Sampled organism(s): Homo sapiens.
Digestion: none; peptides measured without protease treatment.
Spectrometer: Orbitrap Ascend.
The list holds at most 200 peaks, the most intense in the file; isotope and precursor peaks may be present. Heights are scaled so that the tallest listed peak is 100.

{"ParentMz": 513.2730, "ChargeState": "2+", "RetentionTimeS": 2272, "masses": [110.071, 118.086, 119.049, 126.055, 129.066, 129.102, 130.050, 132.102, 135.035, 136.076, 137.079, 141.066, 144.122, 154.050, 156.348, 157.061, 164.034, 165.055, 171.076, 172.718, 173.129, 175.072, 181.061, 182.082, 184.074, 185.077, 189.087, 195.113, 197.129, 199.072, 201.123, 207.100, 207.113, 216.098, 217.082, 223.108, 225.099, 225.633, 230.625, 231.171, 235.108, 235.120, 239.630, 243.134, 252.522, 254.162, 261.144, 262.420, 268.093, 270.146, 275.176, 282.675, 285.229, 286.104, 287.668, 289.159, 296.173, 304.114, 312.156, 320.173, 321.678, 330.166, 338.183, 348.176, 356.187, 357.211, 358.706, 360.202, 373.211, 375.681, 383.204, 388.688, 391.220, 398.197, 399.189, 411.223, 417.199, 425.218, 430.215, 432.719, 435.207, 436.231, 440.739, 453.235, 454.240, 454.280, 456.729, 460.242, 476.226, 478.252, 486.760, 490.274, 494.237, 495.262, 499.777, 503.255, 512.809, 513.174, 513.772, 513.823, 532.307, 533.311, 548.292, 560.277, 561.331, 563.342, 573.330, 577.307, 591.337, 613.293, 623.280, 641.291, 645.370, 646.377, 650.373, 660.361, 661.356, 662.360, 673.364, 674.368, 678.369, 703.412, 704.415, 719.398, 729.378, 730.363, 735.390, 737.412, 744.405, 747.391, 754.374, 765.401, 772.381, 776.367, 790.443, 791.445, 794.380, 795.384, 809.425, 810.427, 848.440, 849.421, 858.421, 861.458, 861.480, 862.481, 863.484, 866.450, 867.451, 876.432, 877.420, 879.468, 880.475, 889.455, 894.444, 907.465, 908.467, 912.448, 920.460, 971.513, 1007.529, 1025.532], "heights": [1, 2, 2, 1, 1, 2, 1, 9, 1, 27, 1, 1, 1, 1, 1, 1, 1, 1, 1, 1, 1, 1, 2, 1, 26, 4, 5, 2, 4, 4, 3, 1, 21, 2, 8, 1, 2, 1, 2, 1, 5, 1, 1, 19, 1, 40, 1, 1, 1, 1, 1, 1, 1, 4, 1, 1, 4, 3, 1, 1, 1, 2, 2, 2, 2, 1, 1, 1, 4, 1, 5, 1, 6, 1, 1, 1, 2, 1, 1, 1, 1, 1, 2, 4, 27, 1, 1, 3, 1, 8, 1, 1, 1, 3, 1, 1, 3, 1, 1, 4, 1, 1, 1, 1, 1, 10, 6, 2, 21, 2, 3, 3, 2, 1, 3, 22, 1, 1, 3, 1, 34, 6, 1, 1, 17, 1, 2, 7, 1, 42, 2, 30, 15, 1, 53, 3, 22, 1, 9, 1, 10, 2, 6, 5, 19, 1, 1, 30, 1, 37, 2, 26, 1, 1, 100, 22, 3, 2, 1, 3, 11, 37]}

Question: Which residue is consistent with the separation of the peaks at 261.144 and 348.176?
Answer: The separation is 87.032, consistent with serine (S) at residue mass 87.032.

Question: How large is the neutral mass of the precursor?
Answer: 1024.531 Da = 2 × (m/z − 1.00728).

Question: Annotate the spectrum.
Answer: 132.102 is y1; 261.144 is y2; 348.176 is y3; 435.207 is y4; 548.292 is y5; 772.381 is y7; 254.162 is b2; 391.220 is b3; 478.252 is b4; 239.630 is b4^2+; 591.337 is b5; 296.173 is b5^2+; 678.369 is b6; 765.401 is b7; 383.204 is b7^2+; 894.444 is b8; 243.134 is y2-H2O; 330.166 is y3-H2O; 417.199 is y4-H2O; 754.374 is y7-H2O; 373.211 is b3-H2O; 460.242 is b4-H2O; 230.625 is b4-H2O^2+; 573.330 is b5-H2O; 660.361 is b6-H2O; 747.391 is b7-H2O; 876.432 is b8-H2O; 877.420 is b8-NH3; 563.342 is a5; 650.373 is a6; 866.450 is a8; 1025.532 is precursor; 157.061 is int. SS-H2O; 173.129 is int. SL-CO; 175.072 is int. SS; 189.087 is int. SE-CO; 199.072 is int. SE-H2O; 201.123 is int. SL; 217.082 is int. SE; 225.099 is int. HS; 235.120 is int. PH; 286.104 is int. SSE-H2O; 304.114 is int. SSE; 320.173 is int. HSL-H2O; 338.183 is int. HSL; 425.218 is int. HSLS; 110.071 is Imm-H; 867.451 is a8 13C

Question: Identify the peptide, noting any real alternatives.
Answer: RPHSLSSEL
Est. probability: 99%

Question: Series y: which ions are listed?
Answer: y1, y2, y3, y4, y5 and y7.

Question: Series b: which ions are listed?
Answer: b2, b3, b4, b5, b6, b7 and b8.

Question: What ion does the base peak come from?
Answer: m/z 894.444 corresponds to b8, i.e. the first 8 residues (RPHSLSSE), charge 1+.